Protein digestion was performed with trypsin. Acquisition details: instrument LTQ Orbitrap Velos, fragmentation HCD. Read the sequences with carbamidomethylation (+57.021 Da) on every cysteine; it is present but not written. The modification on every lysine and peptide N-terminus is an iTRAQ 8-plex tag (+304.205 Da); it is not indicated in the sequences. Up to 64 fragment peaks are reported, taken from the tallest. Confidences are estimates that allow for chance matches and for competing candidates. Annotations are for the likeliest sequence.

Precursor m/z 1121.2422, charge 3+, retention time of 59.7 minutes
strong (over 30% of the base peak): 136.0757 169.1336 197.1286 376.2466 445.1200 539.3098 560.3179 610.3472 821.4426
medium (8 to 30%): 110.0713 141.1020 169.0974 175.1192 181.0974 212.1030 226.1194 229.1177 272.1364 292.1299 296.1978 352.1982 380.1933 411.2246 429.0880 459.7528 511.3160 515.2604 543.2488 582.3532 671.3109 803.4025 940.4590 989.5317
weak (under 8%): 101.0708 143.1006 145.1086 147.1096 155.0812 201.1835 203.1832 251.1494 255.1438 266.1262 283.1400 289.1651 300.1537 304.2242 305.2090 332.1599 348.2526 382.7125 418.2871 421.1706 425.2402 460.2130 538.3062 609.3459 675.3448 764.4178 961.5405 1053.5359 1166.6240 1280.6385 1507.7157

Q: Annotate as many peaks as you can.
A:
175.1192	y1 +R
289.1651	y2 +N
560.3179	y5 +GTI
675.3448	y6 +D
803.4025	y7 +Q
940.4590	y8 +H
1053.5359	y9 +L
1166.6240	y10 +I
376.2466	b1 +A
539.3098	b2 +Y
610.3472	b3 +A
764.4178	b5 +PG
821.4426	b6 +G
989.5317	b8 +PA
1280.6385	b10 +YQ
272.1364	y2-NH3
348.2526	a1
511.3160	a2
582.3532	a3
961.5405	a8
141.1020	int AP-CO
155.0812	int PG
169.0974	int AP
169.1336	int PV-CO
197.1286	int PV
212.1030	int PGG
226.1194	int QP
229.1177	int VE
251.1494	int LH
266.1262	int HQ
283.1400	int APGG
292.1299	int YQ
296.1978	int PVV
300.1537	int VEA
332.1599	int YAP
380.1933	int PGGPA
421.1706	int FGTD
425.2402	int PVVE
460.2130	int PAYQ
543.2488	int PGGPAY
101.0708	immonium Q
110.0713	immonium H
136.0757	immonium Y
305.2090	intact tag

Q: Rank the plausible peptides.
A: AYAPGGPAYQPVVEAFGTDILHQDGTINR
Certainty: secure, 99%
Next best: -

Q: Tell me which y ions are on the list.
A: y1, y2, y5, y6, y7, y8, y9 and y10.

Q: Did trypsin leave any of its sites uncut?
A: None present.

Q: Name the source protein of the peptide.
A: Bifunctional coenzyme A synthase (Coasy, Q5XIA5, Rattus norvegicus), residues 394 to 422.

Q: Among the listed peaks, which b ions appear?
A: b1, b2, b3, b5, b6, b8 and b10.